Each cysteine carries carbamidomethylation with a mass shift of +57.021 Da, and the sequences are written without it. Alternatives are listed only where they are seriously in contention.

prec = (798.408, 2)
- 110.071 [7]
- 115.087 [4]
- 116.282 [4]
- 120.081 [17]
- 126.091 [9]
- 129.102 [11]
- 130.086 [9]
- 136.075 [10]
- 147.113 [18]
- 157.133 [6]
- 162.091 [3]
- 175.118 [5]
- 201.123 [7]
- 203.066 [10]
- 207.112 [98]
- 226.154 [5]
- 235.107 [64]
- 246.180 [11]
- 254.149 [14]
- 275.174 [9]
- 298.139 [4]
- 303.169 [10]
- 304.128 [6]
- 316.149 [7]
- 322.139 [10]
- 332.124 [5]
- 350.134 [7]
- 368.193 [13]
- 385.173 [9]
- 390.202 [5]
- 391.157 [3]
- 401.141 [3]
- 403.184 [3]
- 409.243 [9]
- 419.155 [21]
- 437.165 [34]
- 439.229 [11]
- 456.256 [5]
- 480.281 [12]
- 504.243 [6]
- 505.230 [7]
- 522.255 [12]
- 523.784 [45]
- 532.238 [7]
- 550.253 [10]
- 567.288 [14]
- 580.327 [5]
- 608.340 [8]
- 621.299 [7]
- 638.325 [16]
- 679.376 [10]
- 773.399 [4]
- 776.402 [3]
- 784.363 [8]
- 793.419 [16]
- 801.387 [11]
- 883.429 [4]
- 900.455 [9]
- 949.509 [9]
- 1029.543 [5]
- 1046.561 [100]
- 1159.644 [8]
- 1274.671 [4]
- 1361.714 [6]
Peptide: SFSDLPK(+27.99)NAQAYVK
Confidence: 0.90
Elemental formula: C72H110N18O23
Calculated mass: 1594.7991 Da
Bonds covered: 12 of 13
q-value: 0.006
Protein match: Adenylosuccinate synthetase (purA, Q9X8P6)
Position in protein: 385-398
Fragment ions: 147.113 is y1 | 246.180 is y2 | 409.243 is y3 | 480.281 is y4 | 608.340 is y5 | 679.376 is y6 | 793.419 is y7 | 949.509 is y8 | 1046.561 is y9 | 523.784 is y9^2 | 1159.644 is y10 | 580.327 is y10^2 | 1274.671 is y11 | 1361.714 is y12 | 235.107 is b2 | 322.139 is b3 | 437.165 is b4 | 550.253 is b5 | 129.102 is y1-H2O | 130.086 is y1-NH3 | 1029.543 is y9-NH3 | 304.128 is b3-H2O | 419.155 is b4-H2O | 532.238 is b5-H2O | 207.112 is a2 | 522.255 is a5 | 203.066 is internal-SD | 226.154 is internal-PK(+27.99)-CO | 254.149 is internal-PK(+27.99) | 298.139 is internal-SDL-H2O | 316.149 is internal-SDL | 332.124 is internal-FSD-H2O | 350.134 is internal-FSD | 368.193 is internal-PK(+27.99)N | 439.229 is internal-PK(+27.99)NA | 567.288 is internal-PK(+27.99)NAQ | 638.325 is internal-PK(+27.99)NAQA | 120.081 is imm. F | 136.075 is imm. Y

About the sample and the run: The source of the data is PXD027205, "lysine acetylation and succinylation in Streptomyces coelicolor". The origin of the sample is Streptomyces coelicolor. The sample: strain: M145; material: mycelium cells; medium: TSB with 50 mM glucose; time: log phase, 2 days. Cleaved with trypsin. Spectra were acquired by HCD fragmentation; the instrument was Q Exactive HF-X.